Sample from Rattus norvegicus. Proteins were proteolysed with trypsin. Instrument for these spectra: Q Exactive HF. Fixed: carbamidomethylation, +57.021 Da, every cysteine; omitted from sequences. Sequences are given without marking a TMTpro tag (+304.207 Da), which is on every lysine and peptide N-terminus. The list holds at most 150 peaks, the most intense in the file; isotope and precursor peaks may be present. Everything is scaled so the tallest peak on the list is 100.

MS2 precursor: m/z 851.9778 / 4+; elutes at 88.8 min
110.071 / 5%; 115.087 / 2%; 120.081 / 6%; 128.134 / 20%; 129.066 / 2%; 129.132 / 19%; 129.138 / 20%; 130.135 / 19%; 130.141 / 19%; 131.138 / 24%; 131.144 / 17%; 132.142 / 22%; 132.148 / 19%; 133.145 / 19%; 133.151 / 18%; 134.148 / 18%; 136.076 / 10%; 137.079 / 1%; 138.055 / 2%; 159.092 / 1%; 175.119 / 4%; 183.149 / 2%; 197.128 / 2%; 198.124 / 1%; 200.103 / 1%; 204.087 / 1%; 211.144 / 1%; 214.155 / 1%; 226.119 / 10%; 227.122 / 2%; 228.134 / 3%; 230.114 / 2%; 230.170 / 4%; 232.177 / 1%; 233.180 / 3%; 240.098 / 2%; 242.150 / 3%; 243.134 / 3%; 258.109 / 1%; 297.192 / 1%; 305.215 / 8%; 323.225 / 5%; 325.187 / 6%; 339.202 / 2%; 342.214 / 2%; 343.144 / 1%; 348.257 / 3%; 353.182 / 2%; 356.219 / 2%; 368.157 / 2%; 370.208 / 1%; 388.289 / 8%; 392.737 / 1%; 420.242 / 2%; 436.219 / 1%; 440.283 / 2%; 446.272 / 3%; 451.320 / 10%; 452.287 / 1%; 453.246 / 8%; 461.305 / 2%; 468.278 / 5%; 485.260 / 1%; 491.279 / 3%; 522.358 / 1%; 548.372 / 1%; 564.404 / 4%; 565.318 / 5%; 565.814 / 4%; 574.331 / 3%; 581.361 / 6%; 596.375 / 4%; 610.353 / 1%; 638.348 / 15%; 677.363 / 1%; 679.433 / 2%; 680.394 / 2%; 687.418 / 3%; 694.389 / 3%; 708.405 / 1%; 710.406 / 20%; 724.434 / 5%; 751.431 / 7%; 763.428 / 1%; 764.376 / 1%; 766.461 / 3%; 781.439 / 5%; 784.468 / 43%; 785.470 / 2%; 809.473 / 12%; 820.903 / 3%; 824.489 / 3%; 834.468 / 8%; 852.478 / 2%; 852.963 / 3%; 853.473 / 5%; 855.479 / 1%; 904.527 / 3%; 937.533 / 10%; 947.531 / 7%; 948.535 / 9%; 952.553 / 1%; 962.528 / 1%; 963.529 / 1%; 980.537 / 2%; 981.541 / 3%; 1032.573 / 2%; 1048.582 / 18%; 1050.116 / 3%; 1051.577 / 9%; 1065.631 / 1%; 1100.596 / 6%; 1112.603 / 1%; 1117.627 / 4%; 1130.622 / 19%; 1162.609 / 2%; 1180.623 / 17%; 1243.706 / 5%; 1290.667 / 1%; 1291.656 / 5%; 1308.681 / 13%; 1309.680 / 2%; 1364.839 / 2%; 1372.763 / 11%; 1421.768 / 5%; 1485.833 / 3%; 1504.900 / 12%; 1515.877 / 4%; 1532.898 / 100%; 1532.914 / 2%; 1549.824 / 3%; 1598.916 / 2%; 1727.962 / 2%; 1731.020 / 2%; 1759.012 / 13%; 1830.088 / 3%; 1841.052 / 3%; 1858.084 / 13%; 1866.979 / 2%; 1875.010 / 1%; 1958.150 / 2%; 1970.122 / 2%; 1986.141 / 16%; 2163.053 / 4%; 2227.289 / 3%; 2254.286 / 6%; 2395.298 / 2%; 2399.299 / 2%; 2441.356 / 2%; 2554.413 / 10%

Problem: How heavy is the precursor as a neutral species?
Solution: Evaluating 4 × (m/z − 1.00728) gives 3403.882 Da.

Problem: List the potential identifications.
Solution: YLEVQYKPQVQIQMTYPLQGLTR (99%)

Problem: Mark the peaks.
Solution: 128.134 is tag reporter, 129.132 is tag reporter, 129.138 is tag reporter, 130.135 is tag reporter, 130.141 is tag reporter, 131.138 is tag reporter, 131.144 is tag reporter, 132.142 is tag reporter, 132.148 is tag reporter, 133.145 is tag reporter, 133.151 is tag reporter, 134.148 is tag reporter, 136.076 is imm Y, 137.079 is imm Y M+1, 175.119 is y1, 305.215 is cleaved tag, 325.187 is int PQV, 339.202 is int PLQ, 370.208 is int QIQ, 392.737 is y7(2+), 440.283 is a1, 446.272 is y4, 453.246 is int PQVQ, 468.278 is b1, 574.331 is y5, 581.361 is b2, 610.353 is int PLQGLT, 687.418 is y6, 694.389 is int PQVQIQ, 710.406 is b3, 724.434 is int QYK, 766.461 is y7-H2O, 784.468 is y7, 785.470 is y7 M+1, 809.473 is b4, 937.533 is b5, 947.531 is y8, 1048.582 is y9, 1100.596 is b6, 1504.900 is a7, 1515.877 is b7-NH3, 1532.898 is b7, 2441.356 is b15-NH3

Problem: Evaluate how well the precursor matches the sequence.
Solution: The theoretical m/z is 851.9779, which gives an error of -0.1 ppm.